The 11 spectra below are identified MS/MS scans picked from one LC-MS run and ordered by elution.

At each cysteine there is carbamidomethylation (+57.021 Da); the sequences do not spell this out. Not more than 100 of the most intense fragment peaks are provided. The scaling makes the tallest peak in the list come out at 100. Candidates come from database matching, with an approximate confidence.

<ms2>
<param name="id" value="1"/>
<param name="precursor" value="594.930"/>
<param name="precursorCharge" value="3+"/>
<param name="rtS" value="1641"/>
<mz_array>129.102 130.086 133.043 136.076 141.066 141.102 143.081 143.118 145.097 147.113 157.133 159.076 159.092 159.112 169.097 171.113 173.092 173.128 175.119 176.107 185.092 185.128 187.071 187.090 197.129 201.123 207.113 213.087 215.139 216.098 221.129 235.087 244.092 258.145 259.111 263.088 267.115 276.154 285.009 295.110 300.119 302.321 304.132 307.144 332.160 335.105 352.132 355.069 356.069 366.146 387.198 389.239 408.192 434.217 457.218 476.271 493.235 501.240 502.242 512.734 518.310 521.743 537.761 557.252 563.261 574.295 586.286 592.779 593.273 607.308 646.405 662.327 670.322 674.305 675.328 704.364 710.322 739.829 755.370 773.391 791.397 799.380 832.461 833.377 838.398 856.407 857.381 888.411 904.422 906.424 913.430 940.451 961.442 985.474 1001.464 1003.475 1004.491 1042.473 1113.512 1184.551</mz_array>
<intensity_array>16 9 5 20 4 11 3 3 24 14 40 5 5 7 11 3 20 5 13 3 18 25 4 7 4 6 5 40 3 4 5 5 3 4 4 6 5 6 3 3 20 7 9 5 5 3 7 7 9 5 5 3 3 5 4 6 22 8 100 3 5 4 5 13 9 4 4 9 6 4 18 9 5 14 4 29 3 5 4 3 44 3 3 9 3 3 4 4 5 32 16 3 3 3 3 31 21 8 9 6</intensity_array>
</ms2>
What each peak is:
145.097,a_2
173.092,b_2
136.076,immonium Y
913.430,y_8
674.305,y_12²⁺
557.252,y_10²⁺
175.119,y_1
592.779,y_11²⁺
1113.512,y_10
662.327,y_5
563.261,y_4
304.132,b_3
1042.473,y_9
1184.551,y_11
739.829,y_13²⁺
434.217,y_3
366.146,MYA internal
133.043,immonium C(cam)
457.218,y_8²⁺
521.743,y_9²⁺
512.734,y_9-H2O²⁺
856.407,y_7
244.092,EGG internal
838.398,y_7-H2O
799.380,y_6
Leading candidate: TAMMYAAEGGHVECVR via the M+1 peak [secure]
Mods: only the fixed ones
Matched intensity: 23%
Cleavages seen: 13 of 15
Residues whose order the peaks leave open: T1-A2, C14-V15

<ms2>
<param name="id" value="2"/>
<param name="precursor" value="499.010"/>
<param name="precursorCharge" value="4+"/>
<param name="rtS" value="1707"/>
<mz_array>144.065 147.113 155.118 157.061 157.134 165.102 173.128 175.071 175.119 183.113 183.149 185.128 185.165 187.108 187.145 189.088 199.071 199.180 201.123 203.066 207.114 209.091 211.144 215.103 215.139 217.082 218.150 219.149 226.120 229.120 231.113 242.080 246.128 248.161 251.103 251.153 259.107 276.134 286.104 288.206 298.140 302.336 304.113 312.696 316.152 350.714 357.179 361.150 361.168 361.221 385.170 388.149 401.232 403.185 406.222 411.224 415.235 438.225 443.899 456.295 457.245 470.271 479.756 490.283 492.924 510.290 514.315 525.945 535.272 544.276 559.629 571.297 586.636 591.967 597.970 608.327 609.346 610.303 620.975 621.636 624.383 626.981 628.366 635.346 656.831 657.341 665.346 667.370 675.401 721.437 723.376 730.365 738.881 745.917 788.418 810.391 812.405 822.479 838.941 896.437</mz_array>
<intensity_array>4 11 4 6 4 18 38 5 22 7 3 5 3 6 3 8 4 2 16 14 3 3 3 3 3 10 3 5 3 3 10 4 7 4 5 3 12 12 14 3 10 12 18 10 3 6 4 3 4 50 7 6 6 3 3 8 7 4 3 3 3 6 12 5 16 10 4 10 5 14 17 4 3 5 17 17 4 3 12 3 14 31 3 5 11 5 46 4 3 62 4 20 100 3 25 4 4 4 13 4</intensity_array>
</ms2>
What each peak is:
738.881,y_12²⁺
665.346,y_11²⁺
173.128,a_2
626.981,y_16³⁺
788.418,y_13²⁺
175.119,y_1
730.365,y_12-NH3²⁺
304.113,SDT internal
597.970,y_15³⁺
559.629,y_14³⁺
608.327,y_10²⁺
201.123,b_2
492.924,y_12³⁺
544.276,y_9²⁺
286.104,SDT-H2O internal
203.066,SD internal
838.941,y_14²⁺
479.756,y_8²⁺
656.831,y_11-NH3²⁺
298.140,b_3-H2O
525.945,y_13³⁺
217.082,DT internal
189.088,DT-CO internal
415.235,y_7²⁺
183.113,b_2-H2O
350.714,y_6²⁺
185.128,AL internal
175.071,SD-CO internal
535.272,y_9-H2O²⁺
199.071,DT-H2O internal
157.134,AL-CO internal
443.899,y_11³⁺
316.152,b_3
403.185,SDTV internal
Leading candidate: LSDTVFNKEEENAALRR via the M+1 peak [secure]
Mods: none
Matched intensity: 55%
Cleavages seen: 12 of 16
Residues whose order the peaks leave open: N12-R16

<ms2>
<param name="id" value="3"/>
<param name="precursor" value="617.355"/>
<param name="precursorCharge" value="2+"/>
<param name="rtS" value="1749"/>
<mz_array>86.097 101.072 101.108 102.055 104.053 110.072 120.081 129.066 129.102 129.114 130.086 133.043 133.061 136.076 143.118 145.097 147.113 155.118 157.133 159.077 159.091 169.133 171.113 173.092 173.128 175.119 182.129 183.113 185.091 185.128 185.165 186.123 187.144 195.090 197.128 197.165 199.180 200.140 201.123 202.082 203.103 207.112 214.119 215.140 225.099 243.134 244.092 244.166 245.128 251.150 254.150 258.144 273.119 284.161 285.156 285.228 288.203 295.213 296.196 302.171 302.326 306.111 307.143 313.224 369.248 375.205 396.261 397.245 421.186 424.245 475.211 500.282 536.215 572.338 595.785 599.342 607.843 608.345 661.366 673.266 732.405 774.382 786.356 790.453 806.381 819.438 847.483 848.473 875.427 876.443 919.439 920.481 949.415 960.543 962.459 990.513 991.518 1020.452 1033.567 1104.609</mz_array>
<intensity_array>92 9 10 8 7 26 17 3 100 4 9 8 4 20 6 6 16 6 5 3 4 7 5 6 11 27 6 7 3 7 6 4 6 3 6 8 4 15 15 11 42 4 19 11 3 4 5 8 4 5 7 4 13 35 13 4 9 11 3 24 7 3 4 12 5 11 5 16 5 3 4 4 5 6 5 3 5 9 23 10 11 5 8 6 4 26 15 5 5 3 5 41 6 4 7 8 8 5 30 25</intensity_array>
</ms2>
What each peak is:
86.097,immonium L/I
920.481,y_8
284.161,ITS-H2O internal
1033.567,y_9
175.119,y_1
819.438,y_7
1104.609,y_10
302.171,ITS internal
661.366,y_5
120.081,immonium F
397.245,b_4-NH3
200.140,b_2
313.224,b_3
295.213,b_3-H2O
732.405,y_6
101.108,a_1
608.345,precursor-NH3²⁺
102.055,immonium E
183.113,b_2-NH3
182.129,b_2-H2O
572.338,b_6
607.843,precursor-H2O²⁺
396.261,b_4-H2O
285.228,a_3
129.114,immonium R
296.196,b_3-NH3
Leading candidate: KAITSAPFLER via the M+1 peak [secure]
Mods: none
Matched intensity: 42%
Cleavages seen: 7 of 10
Residues whose order the peaks leave open: P7-E10

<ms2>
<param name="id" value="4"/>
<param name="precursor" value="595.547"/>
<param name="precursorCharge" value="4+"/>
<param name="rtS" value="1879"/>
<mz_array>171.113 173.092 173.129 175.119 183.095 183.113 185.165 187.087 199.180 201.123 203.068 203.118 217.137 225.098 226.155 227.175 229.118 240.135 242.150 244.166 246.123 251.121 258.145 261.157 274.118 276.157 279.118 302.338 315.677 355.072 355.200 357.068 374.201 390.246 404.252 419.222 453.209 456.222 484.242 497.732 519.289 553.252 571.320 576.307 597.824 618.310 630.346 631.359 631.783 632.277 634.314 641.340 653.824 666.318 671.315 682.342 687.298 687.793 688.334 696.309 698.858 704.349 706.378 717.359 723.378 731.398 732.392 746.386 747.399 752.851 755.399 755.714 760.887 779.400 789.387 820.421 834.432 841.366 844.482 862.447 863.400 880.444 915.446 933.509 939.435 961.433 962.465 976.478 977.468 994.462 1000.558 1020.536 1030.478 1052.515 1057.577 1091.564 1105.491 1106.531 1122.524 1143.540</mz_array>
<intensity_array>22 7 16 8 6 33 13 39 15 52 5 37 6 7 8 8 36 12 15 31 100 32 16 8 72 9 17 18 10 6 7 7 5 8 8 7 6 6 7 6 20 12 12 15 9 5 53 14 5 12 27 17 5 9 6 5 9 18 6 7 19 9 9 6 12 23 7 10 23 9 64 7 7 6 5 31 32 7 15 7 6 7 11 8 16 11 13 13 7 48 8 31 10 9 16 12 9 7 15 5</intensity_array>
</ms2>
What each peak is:
201.123,a_2
994.462,y_8
229.118,b_2
834.432,y_7
634.314,y_5
747.399,y_6
519.289,y_4
1122.524,y_9
553.252,y_9-NH3²⁺
1105.491,y_9-NH3
704.349,y_12²⁺
390.246,y_3
841.366,b_8-NH3
760.887,y_13²⁺
717.359,y_19³⁺
497.732,y_8²⁺
618.310,y_10²⁺
374.201,y_6²⁺
653.824,y_11²⁺
Leading candidate: LDSANNDKITALQCSLDESRK via the M+1 peak [probable]
Mods: only the fixed ones
Matched intensity: 21%
Cleavages seen: 12 of 20
Residues whose order the peaks leave open: L1-D2, S3-K8, S19-K21

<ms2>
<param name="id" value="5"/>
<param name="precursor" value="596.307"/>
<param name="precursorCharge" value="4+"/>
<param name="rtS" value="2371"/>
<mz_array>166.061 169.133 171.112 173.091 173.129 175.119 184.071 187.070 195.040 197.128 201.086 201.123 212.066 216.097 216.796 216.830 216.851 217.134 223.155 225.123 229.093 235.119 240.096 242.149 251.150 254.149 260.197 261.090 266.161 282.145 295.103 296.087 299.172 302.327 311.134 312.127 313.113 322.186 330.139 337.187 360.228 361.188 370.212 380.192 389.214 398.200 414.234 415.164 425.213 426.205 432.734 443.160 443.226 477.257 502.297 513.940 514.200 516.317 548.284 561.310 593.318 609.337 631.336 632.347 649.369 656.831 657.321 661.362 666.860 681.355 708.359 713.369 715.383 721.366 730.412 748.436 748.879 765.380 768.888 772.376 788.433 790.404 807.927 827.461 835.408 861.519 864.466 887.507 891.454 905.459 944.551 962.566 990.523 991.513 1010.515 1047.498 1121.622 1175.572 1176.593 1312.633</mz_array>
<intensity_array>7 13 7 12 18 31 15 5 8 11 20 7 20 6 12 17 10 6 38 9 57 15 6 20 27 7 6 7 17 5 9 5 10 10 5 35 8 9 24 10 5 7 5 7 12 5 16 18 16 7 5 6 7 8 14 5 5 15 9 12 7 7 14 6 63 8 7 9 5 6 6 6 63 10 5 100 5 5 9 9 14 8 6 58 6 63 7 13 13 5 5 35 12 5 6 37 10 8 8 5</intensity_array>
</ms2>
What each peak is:
1047.498,y_9
242.149,b_2
721.366,y_6
225.123,b_2-NH3
772.376,b_7
1175.572,y_10
656.831,y_11²⁺
361.188,y_6²⁺
260.197,y_2
713.369,y_12²⁺
835.408,y_7
905.459,y_16²⁺
1312.633,y_11
370.212,b_3
748.879,y_13²⁺
765.380,b_14-NH3²⁺
Leading candidate: LQQAMEALAIHKPDNPCGFLK via the M+1 peak [probable]
Mods: only the fixed ones
Matched intensity: 11%
Cleavages seen: 12 of 20
Residues whose order the peaks leave open: L1-Q2, A4-M5, E6-A7, P13-D14, P16-F19, L20-K21

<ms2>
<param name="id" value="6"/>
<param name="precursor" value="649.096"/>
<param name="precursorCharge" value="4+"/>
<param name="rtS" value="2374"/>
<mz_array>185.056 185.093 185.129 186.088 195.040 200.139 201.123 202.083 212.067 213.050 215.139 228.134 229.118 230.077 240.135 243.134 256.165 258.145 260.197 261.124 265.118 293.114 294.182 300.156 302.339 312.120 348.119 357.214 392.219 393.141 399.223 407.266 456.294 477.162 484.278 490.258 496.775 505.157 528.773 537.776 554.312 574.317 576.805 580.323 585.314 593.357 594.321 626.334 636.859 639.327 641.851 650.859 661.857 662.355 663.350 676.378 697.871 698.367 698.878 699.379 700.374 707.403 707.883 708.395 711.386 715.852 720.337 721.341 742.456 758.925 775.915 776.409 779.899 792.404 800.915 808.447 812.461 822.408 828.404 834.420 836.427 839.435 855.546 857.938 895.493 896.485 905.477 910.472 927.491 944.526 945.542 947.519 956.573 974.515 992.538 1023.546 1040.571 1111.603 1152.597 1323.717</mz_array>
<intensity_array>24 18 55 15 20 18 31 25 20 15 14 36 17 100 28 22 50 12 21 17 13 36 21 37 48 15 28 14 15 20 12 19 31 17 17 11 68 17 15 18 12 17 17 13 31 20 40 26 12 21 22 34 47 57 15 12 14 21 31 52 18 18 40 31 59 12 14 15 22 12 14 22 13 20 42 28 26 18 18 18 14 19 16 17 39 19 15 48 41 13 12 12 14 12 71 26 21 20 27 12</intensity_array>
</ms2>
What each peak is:
992.538,y_9
496.775,y_9²⁺
699.379,b_12-NH3²⁺
800.915,b_14²⁺
594.321,b_10²⁺
707.883,b_12²⁺
895.493,y_8
650.859,b_11²⁺
698.878,b_12-H2O²⁺
585.314,b_10-H2O²⁺
240.135,b_2-H2O
808.447,y_7
641.851,b_11-H2O²⁺
294.182,y_2
792.404,b_14-NH3²⁺
593.357,y_5
407.266,y_3
537.776,b_9²⁺
707.403,y_6
528.773,b_9-H2O²⁺
357.214,b_3
974.515,y_9-H2O
258.145,b_2
Leading candidate: EKVVHWHGTLLNADPSTNSVLFK via the M+1 peak [secure]
Mods: none
Matched intensity: 28%
Cleavages seen: 13 of 22
Residues whose order the peaks leave open: E1-K2, V4-T9, A13-D14, S19-V20, F22-K23

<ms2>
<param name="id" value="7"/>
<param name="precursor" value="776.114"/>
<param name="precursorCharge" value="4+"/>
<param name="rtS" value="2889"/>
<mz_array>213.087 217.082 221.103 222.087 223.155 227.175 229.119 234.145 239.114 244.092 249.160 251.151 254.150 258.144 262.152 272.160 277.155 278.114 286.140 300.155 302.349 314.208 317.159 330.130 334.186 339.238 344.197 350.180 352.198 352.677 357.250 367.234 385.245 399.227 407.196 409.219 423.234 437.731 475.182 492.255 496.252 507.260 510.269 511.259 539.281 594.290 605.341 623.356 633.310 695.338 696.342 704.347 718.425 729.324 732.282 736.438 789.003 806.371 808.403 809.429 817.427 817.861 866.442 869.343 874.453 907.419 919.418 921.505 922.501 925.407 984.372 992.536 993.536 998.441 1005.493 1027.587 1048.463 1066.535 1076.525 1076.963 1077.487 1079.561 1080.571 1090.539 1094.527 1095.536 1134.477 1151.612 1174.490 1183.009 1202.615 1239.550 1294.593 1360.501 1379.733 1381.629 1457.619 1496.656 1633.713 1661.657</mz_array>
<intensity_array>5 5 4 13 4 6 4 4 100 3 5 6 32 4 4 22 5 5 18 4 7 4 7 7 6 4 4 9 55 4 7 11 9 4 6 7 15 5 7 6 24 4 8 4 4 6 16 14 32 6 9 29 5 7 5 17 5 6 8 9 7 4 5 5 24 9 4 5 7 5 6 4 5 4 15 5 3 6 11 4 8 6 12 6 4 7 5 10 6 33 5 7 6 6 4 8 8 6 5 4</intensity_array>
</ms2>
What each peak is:
239.114,b_2
352.198,b_3
1183.009,y_21²⁺
633.310,y_5
254.150,LAS-H2O internal
704.347,y_6
874.453,y_8
496.252,y_4
272.160,LAS internal
736.438,b_7
605.341,b_6-H2O
1005.493,y_9
423.234,b_4
623.356,b_6
1076.525,y_10
385.245,LASI internal
510.269,b_5
1381.629,y_13
475.182,PDFD internal
409.219,y_3
1239.550,y_22²⁺
817.427,y_7
317.159,y_5²⁺
492.255,b_5-H2O
334.186,b_3-H2O
1174.490,y_21-NH3²⁺
227.175,IL internal
251.151,HL internal
1496.656,y_14
1294.593,y_12
437.731,y_8²⁺
213.087,PD internal
718.425,b_7-H2O
789.003,y_21³⁺
1134.477,y_20²⁺
732.282,PDFDQE internal
1633.713,y_15
1076.963,y_19²⁺
221.103,b_2-H2O
314.208,SIL internal
352.677,y_6²⁺
223.155,HL-CO internal
262.152,y_2
244.092,DQ internal
1048.463,b_19²⁺
Leading candidate: THLASILPDFDQEHDSSMAMGLAHSFSR via the M+1 peak [secure]
Mods: none
Matched intensity: 64%
Cleavages seen: 21 of 27
Residues whose order the peaks leave open: T1-H2, F10-E13, S17-M18, S27-R28

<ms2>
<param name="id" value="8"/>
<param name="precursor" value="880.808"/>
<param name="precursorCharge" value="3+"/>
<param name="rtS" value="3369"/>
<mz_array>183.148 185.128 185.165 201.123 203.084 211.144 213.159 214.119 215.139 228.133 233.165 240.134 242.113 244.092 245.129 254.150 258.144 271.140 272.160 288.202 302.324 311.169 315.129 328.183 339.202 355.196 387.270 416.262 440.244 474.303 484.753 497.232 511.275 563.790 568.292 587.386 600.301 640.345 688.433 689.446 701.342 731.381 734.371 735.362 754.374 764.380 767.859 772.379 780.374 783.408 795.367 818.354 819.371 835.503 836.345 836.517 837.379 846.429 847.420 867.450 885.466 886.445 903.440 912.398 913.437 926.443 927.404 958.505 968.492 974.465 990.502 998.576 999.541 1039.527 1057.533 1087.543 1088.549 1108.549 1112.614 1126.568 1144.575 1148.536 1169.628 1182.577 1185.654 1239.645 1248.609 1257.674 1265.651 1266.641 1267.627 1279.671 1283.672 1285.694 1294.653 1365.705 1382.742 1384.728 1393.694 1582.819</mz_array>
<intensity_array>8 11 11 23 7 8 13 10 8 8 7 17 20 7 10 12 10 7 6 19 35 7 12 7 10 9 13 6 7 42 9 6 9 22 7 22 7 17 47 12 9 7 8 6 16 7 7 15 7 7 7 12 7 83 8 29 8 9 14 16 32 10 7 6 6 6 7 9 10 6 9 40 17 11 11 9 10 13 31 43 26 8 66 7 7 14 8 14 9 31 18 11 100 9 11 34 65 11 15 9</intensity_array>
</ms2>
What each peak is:
1283.672,y_11
835.503,y_7
1169.628,y_10
1382.742,y_12
688.433,y_6
1126.568,b_12-H2O
474.303,y_4
998.576,y_8
1365.705,y_12-NH3
885.466,b_9
1112.614,y_9
1266.641,y_11-NH3
1144.575,b_12
201.123,TV internal
563.790,b_12-H2O²⁺
587.386,y_5
288.202,y_2
240.134,b_2-H2O
867.450,b_9-H2O
754.374,b_8-H2O
772.379,b_8
1239.645,b_13-H2O
1257.674,b_13
213.159,IV internal
387.270,y_3
315.129,AGDA internal
254.150,TVA-H2O internal
185.128,AI internal
185.165,IV-CO internal
1039.527,b_11-H2O
258.144,b_2
214.119,VN internal
968.492,b_10-H2O
701.342,b_7
1265.651,y_11-H2O
484.753,b_10-H2O²⁺
215.139,IT internal
228.133,VAG internal
271.140,VNG internal
783.408,y_14-NH3²⁺
440.244,b_4-H2O
244.092,AGD internal
272.160,TVA internal
Leading candidate: EKTVAGDAITASIVNGNYFTLSVLR via the M+1 peak [secure]
Mods: none
Matched intensity: 64%
Cleavages seen: 16 of 24
Residues whose order the peaks leave open: E1-K2, T3-D7, T10-S12, L24-R25

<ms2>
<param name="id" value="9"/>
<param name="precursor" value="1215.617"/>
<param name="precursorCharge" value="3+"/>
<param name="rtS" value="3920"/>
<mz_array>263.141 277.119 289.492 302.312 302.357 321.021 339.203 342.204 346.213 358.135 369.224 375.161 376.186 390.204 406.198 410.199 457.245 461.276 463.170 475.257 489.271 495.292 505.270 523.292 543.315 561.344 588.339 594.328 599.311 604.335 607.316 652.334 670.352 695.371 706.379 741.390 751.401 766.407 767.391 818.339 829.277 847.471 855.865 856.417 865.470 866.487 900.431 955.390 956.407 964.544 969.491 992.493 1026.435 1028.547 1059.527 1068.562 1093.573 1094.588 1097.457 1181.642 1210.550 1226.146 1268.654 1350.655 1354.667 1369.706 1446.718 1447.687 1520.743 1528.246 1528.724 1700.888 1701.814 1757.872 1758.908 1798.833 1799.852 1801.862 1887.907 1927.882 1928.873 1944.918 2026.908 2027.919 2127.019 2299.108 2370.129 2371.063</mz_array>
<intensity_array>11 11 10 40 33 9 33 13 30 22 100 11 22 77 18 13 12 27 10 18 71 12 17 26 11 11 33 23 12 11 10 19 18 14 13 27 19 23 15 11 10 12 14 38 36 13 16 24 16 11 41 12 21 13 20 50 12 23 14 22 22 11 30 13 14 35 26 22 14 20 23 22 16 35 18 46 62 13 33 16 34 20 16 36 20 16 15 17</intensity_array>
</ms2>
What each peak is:
369.224,y_3
1068.562,y_10
969.491,y_9
856.417,y_8
1369.706,y_13
1928.873,b_20-NH3 iso1
1887.907,b_19
741.390,y_7
1181.642,y_11
1700.888,y_16
376.186,DFL internal
1944.918,b_20
652.334,y_6-H2O
670.352,y_6
1927.882,b_20-NH3
1520.743,y_30-H2O²⁺
1350.655,b_14-H2O
599.311,y_5
Leading candidate: SATDVLSSLHNATASGDFLGPSFTSLVLDAATEPPR [probable]
Mods: none
Matched intensity: 27%
Cleavages seen: 11 of 35
Residues whose order the peaks leave open: S1-L19, P21-F23, T24-S25, T32-E33, P34-R36

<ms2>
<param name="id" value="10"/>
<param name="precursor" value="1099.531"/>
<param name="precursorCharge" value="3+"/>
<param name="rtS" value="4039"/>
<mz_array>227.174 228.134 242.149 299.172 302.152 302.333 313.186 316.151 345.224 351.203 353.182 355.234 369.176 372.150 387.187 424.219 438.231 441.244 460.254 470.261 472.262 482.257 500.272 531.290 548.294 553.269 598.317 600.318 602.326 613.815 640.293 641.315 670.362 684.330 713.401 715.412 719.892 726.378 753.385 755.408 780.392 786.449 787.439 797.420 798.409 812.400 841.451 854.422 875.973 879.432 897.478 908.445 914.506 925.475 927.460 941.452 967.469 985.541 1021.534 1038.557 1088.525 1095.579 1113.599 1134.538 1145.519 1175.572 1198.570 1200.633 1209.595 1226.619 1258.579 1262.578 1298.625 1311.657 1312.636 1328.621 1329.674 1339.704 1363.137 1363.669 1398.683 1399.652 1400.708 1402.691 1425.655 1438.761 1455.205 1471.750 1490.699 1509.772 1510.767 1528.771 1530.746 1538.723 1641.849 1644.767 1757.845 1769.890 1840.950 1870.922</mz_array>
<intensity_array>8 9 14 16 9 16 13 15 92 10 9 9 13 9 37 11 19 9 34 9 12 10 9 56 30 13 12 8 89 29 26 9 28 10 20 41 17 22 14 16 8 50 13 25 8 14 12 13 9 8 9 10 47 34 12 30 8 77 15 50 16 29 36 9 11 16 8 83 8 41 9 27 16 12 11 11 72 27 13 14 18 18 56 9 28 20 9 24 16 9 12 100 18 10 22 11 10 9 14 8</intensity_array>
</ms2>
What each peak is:
387.187,b_4
941.452,y_9
1425.655,y_13
1262.578,y_12
640.293,y_6
438.231,y_4
1398.683,y_25²⁺
1088.525,y_10
1175.572,y_11
1298.625,y_23²⁺
316.151,b_3
753.385,y_7
1363.669,b_25-NH3²⁺
369.176,b_4-H2O
854.422,y_8
1363.137,y_24²⁺
553.269,y_5
927.460,b_17-NH3²⁺
1644.767,b_15
482.257,b_5-H2O
1757.845,b_16
351.203,y_3
1538.723,y_14
500.272,b_5
1455.205,y_26²⁺
1198.570,y_21²⁺
879.432,b_16²⁺
1870.922,b_17
Leading candidate: SVEAIAESIETGRWDIIYSSFSTLSDSFGK via the M+1 peak [probable]
Mods: none
Matched intensity: 20%
Cleavages seen: 19 of 29
Residues whose order the peaks leave open: S1-E3, S8-I9, E10-D15, F28-K30

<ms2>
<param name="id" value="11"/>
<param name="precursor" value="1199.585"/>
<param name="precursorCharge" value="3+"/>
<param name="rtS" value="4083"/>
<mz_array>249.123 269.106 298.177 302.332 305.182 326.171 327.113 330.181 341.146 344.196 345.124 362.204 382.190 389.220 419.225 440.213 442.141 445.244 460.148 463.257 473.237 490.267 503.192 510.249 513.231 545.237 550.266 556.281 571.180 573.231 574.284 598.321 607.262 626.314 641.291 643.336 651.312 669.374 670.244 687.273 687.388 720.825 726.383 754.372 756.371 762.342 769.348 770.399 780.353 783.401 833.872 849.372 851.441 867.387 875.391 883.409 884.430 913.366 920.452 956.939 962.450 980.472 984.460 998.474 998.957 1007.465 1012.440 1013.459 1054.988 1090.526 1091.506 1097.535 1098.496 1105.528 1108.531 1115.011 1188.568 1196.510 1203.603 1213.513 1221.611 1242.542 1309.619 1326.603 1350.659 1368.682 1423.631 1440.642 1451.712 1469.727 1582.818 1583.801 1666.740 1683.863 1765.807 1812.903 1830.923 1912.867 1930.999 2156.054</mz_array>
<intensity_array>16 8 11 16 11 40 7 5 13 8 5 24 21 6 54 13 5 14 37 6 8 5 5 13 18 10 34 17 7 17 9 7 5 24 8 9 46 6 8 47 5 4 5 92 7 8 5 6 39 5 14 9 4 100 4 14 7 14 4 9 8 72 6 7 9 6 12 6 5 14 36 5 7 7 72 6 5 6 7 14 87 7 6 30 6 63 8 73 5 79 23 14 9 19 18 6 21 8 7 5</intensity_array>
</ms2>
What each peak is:
867.387,y_9
754.372,b_6
1221.611,y_12
1469.727,y_14
1440.642,b_12
1108.531,y_11
980.472,y_10
1368.682,y_13
419.225,y_5
687.273,PSCDIN internal
651.312,y_7
326.171,PEV internal
780.353,y_8
460.148,PSCD internal
1091.506,y_11-NH3
550.266,y_6
1326.603,b_11
362.204,y_4
626.314,b_5
1582.818,y_15
1830.923,y_17
382.190,b_3
1683.863,y_16
513.231,b_4
1765.807,b_15
573.231,PSCDI internal
249.123,FT internal
1213.513,b_10
883.409,b_15²⁺
1090.526,y_11-H2O
833.872,b_14²⁺
341.146,NPE internal
440.213,DINP internal
510.249,HMLQ internal
305.182,y_3
849.372,y_9-H2O
1666.740,b_14
998.957,b_17-NH3²⁺
956.939,b_16²⁺
574.284,PEVFT internal
344.196,y_4-H2O
1912.867,b_16
269.106,MH internal
473.237,PEVF internal
762.342,y_8-H2O
1098.496,b_9
1203.603,y_12-H2O
327.113,PSC-H2O internal
1105.528,b_19-H2O²⁺
598.321,a_5
389.220,FIQ internal
1812.903,y_17-H2O
1007.465,b_17²⁺
1350.659,y_13-H2O
463.257,FTLT internal
726.383,a_6
607.262,b_10²⁺
345.124,PSC internal
783.401,y_15-NH3²⁺
503.192,CDIN internal
769.348,b_13²⁺
490.267,TFIQ internal
1451.712,y_14-H2O
920.452,b_8-H2O
720.825,b_12²⁺
Leading candidate: LMHMLQPSCDINPEVFTLTFIQLSETMGGASK via the M+1 peak [secure]
Mods: only the fixed ones
Matched intensity: 85%
Cleavages seen: 25 of 31
Residues whose order the peaks leave open: L1-H3, P7-C9, A30-K32

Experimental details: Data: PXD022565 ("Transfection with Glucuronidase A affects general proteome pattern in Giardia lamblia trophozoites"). Origin (species): Giardia duodenalis assemblage B. The sample: strain: WBC6; material: trophozoites; genotype: wild type (untransfected); medium: modified TYI-S-33. The protease here was trypsin. Mass spectrometer Q Exactive HF, fragmentation HCD.